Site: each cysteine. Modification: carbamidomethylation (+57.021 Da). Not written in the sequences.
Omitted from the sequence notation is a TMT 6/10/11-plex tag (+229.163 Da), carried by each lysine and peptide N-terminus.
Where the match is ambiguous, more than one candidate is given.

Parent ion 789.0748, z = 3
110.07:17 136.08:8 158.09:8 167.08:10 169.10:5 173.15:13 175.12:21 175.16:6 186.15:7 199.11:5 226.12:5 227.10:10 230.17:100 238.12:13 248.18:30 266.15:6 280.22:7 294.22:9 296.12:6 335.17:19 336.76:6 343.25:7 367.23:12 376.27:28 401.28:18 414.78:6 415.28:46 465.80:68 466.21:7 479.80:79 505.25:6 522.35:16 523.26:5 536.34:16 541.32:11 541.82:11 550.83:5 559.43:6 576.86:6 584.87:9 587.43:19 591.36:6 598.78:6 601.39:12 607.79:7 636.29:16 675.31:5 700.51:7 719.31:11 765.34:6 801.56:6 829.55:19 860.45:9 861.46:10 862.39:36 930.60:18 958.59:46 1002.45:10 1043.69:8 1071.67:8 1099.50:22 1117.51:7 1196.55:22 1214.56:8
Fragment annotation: {"175.12": "y1", "505.25": "y4", "636.29": "y5", "765.34": "y6", "862.39": "y7", "587.43": "b1", "294.22": "b1(2+)", "700.51": "b2", "829.55": "b3", "415.28": "b3(2+)", "958.59": "b4", "479.80": "b4(2+)", "1071.67": "b5", "536.34": "b5(2+)", "584.87": "b6(2+)", "158.09": "y1-17", "466.21": "y8-98(2+)", "1002.45": "y9-98", "1099.50": "y10-98", "1196.55": "y11-98", "598.78": "y11-98(2+)", "559.43": "a1", "801.56": "a3", "930.60": "a4", "1043.69": "a5", "169.10": "internal PA", "199.11": "internal PE-28", "227.10": "internal PE", "266.15": "internal PPA", "230.17": "cleaved tag"}
Interpretation: KLEEIPPAS(ph)PEMAQMR
Estimated probability: 99%
Close rivals: nothing close
Molecular formula: C94[13C]8H172N23[15N]2O32PS2
Monoisotopic mass: 2364.1988 Da
Mass error: +1.6 ppm
Cleavages seen: 11 of 15
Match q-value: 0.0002
Measured neutral mass: 2364.203 Da
Order not fixed by the main ion series: P7-S9, A13-M15

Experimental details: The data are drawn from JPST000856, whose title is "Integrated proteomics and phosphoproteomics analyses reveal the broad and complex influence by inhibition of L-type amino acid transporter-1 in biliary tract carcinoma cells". The sample was prepared from Homo sapiens. Sample conditions: strain: HuCCT1; material: biliary tract cancer cells; extract: IMAC phosphopeptide enrichment. The digest was prepared with trypsin. The experiment used Q Exactive as its mass spectrometer.